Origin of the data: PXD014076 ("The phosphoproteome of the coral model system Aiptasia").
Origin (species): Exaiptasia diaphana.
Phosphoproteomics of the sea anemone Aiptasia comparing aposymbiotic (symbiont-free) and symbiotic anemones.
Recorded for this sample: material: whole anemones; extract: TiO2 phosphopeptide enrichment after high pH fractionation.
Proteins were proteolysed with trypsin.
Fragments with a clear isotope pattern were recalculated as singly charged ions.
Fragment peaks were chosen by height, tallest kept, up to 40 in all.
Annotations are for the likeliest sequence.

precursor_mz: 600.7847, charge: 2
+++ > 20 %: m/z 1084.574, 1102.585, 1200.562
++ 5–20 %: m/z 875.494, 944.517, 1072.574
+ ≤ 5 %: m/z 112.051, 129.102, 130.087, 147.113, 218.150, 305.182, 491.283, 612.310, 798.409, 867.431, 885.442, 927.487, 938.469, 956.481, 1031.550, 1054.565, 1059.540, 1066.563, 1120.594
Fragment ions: y1 +K at 147.11 | y2 +A at 218.15 | y3 +S at 305.18 | y5 +SV at 491.28 | y8 +LRD at 875.49 | y1-H2O at 129.10 | y1-NH3 at 130.09 | y9-H3PO4 at 944.52 | y10-H3PO4 at 1031.55 | b6-H3PO4 at 612.31 | b8-H3PO4 at 798.41 | b9-H3PO4 at 885.44 | b10-H3PO4 at 956.48 | prec at 1200.56
Top hit: ASS(+79.97)LRDSVSAK
Estimated probability: 70%
Other possibilities: AS(+79.97)SLRDSVSAK - 20%
Too few site-determining ions to place the modification firmly.